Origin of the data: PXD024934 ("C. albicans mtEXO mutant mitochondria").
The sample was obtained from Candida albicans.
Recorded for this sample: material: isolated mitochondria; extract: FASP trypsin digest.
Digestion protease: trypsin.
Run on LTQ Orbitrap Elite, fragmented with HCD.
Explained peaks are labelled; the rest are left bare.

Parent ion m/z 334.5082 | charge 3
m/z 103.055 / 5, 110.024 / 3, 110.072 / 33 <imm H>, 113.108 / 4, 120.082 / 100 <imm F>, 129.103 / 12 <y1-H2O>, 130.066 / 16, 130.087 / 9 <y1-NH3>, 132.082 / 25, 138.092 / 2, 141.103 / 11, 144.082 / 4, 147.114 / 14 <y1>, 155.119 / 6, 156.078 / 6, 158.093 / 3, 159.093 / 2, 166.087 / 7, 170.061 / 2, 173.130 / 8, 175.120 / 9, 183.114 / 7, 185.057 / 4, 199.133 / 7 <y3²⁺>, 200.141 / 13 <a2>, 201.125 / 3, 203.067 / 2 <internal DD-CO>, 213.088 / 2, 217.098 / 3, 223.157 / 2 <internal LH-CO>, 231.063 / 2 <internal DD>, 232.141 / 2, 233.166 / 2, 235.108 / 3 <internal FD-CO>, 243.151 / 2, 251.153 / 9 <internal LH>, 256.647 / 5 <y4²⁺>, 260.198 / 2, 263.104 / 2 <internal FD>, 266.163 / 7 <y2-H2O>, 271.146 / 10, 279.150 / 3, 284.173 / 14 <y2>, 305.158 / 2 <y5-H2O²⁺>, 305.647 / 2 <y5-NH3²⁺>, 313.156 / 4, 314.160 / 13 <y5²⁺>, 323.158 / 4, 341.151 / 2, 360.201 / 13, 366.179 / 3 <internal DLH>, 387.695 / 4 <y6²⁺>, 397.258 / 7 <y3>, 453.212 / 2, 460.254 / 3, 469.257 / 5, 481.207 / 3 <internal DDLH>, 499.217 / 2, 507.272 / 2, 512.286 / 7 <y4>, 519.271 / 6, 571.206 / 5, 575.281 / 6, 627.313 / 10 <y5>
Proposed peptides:
* NLFDDLHK: 99%
Modifications: none
Molecular formula: C45H68N12O14
Calculated mass: 1000.4978 Da
Error: +5.0 ppm
Share of listed intensity explained: 57%
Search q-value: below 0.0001
Source protein: Dolichyl-diphosphooligosaccharide--protein glycosyltransferase subunit 1 (OST1, A0A1D8PK87)
Protein positions: 421-428
Measured neutral mass: 1000.503 Da
Order taken from the database: N1-L2